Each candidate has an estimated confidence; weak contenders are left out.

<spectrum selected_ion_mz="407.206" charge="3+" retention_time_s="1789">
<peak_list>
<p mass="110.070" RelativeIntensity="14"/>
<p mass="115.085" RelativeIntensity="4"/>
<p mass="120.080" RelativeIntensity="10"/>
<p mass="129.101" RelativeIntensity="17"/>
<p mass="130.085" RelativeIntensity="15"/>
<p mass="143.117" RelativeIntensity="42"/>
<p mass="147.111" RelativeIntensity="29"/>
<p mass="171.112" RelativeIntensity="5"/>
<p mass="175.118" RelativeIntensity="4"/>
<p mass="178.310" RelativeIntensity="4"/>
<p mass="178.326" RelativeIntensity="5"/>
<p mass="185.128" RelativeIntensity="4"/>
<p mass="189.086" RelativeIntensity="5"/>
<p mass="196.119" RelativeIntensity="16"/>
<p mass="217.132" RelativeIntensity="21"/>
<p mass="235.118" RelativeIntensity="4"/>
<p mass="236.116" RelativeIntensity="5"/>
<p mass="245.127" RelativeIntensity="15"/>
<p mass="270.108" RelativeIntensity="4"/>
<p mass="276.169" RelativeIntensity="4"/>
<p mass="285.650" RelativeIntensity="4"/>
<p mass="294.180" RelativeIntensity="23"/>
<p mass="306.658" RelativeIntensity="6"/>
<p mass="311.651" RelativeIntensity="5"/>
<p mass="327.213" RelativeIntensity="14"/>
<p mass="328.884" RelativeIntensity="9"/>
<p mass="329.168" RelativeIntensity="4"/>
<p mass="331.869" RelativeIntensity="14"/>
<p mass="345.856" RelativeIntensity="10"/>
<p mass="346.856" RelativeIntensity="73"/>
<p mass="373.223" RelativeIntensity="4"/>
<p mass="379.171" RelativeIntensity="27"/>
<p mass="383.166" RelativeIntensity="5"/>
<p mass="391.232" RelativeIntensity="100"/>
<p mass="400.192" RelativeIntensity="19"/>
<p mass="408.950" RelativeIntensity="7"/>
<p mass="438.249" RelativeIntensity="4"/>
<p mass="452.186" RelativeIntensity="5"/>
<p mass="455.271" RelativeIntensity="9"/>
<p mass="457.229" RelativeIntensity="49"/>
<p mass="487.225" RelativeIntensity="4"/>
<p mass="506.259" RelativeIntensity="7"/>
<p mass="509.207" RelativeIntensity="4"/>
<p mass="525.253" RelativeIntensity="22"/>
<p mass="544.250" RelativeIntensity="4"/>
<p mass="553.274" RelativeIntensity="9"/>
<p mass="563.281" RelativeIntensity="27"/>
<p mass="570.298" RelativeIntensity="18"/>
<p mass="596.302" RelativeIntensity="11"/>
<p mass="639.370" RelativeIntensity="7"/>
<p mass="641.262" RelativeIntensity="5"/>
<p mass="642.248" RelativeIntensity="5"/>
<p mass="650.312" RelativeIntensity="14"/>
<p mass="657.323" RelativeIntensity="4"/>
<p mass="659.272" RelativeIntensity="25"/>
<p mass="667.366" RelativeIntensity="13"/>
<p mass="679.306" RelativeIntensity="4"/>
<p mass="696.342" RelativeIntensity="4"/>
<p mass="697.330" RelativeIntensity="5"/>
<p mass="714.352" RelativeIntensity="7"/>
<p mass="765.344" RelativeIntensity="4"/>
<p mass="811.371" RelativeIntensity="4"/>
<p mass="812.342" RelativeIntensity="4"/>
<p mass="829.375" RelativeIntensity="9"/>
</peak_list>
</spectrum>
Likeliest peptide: GLRQDSGDPFK
Estimated probability: 0.99
Explained intensity: 59% | Cleavages seen: 9 of 10 | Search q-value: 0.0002 | Residues whose order the peaks leave open: G1-L2
Annotation: 120.080 [imm F], 129.101 [y1-H2O], 130.085 [y1-NH3], 143.117 [a2], 147.111 [y1], 171.112 [b2], 196.119 [y3++], 217.132 [int PF-CO], 245.127 [int PF], 270.108 [int GDP], 276.169 [y2-H2O], 285.650 [b5++], 294.180 [y2], 327.213 [b3], 329.168 [b6++], 373.223 [y3-H2O], 391.232 [y3], 400.192 [int RQD], 438.249 [b4-NH3], 455.271 [b4], 487.225 [int RQDS], 506.259 [y4], 525.253 [y9++], 553.274 [b5-NH3], 563.281 [y5], 570.298 [b5], 650.312 [y6], 657.323 [b6], 696.342 [b7-H2O], 697.330 [b7-NH3], 714.352 [b7], 765.344 [y7], 811.371 [b8-H2O], 829.375 [b8]

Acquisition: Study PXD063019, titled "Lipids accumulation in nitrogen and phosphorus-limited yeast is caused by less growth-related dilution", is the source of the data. The study covers Yarrowia lipolytica and Rhodotorula toruloides. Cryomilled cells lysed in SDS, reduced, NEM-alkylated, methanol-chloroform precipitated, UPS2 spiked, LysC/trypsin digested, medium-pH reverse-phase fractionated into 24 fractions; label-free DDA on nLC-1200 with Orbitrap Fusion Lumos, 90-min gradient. Enzyme used for proteolysis: trypsin. Fragmentation: HCD.